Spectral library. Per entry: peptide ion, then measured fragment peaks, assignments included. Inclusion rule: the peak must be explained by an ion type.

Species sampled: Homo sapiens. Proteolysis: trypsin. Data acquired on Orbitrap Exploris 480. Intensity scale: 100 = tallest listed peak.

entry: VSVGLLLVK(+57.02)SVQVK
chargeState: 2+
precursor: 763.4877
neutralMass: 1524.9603
data:
- [1339.866, 8, "y12"]
- [1240.799, 48, "y11"]
- [1183.776, 14, "y10"]
- [1070.693, 79, "y9"]
- [957.610, 100, "y8"]
- [844.525, 73, "y7"]
- [745.456, 58, "y6"]
- [713.951, 15, "y13++"]
- [670.437, 22, "y12++"]
- [620.903, 25, "y11++"]
- [569.366, 8, "b6"]
- [560.340, 28, "y5"]
- [551.355, 8, "b6-H2O"]
- [535.850, 18, "y9++"]
- [479.310, 10, "y8++"]
- [473.308, 9, "y4"]
- [456.282, 10, "b5"]
- [438.272, 10, "b5-H2O"]
- [428.287, 15, "a5"]
- [374.240, 9, "y3"]
- [357.213, 24, "y3-NH3"]
- [343.198, 17, "b4"]
- [284.197, 12, "internal GLL"]
- [270.182, 11, "internal VGL"]
- [268.166, 15, "b3-H2O"]
- [246.182, 12, "y2"]
- [244.130, 13, "internal SVG"]
- [187.109, 26, "b2"]
- [147.112, 16, "y1"]
ID confidence: 90%